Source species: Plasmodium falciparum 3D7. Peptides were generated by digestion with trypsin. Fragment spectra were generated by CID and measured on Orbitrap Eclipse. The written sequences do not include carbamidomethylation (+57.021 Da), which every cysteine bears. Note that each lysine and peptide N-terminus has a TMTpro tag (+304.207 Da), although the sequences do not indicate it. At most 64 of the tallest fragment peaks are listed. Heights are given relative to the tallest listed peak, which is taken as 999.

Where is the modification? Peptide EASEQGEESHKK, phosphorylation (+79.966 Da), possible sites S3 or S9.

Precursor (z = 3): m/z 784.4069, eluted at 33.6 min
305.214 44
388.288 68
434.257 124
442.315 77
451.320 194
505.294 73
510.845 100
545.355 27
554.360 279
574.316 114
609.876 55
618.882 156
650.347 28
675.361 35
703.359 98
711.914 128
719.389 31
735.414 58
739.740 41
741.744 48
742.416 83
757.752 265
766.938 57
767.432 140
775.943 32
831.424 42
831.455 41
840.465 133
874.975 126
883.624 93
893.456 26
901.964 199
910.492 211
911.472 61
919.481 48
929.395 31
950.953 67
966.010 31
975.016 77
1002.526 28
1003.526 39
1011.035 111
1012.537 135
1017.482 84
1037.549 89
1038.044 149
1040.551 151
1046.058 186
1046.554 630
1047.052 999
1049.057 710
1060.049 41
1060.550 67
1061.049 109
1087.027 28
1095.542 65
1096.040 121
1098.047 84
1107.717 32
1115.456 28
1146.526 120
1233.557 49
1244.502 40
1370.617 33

For y(4)++ at 554.360, y(5)++ at 618.882 and y(9)++ at 840.465, S3 gives a match and placement on S9 gives none. S3 bears the modification, and the peptide is EAS[+79.9663]EQGEESHKK.

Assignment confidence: 99%
Annotated peaks: 451.32 -> y(1) | 883.62 -> y(2) | 442.32 -> y(2)++ | 510.85 -> y(3)++ | 1107.72 -> y(4) | 554.36 -> y(4)++ | 618.88 -> y(5)++ | 711.91 -> y(7)++ | 775.94 -> y(8)++ | 840.47 -> y(9)++ | 434.26 -> b(1) | 505.29 -> b(2) | 929.40 -> b(5) | 1115.46 -> b(7) | 1244.50 -> b(8) | 950.95 -> b(11)++ | 545.36 -> y(4)-H2O++ | 609.88 -> y(5)-H2O++ | 766.94 -> y(8)-H2O++ | 767.43 -> y(8)-NH3++ | 831.46 -> y(9)-H2O++ | 874.98 -> y(10)-H3PO4++ | 910.49 -> y(11)-H3PO4++ | 574.32 -> b(3)-H3PO4 | 703.36 -> b(4)-H3PO4 | 831.42 -> b(5)-H3PO4 | 1017.48 -> b(7)-H3PO4 | 1146.53 -> b(8)-H3PO4 | 1233.56 -> b(9)-H3PO4 | 1370.62 -> b(10)-H3PO4 | 901.96 -> b(11)-H3PO4++ | 305.21 -> tag ion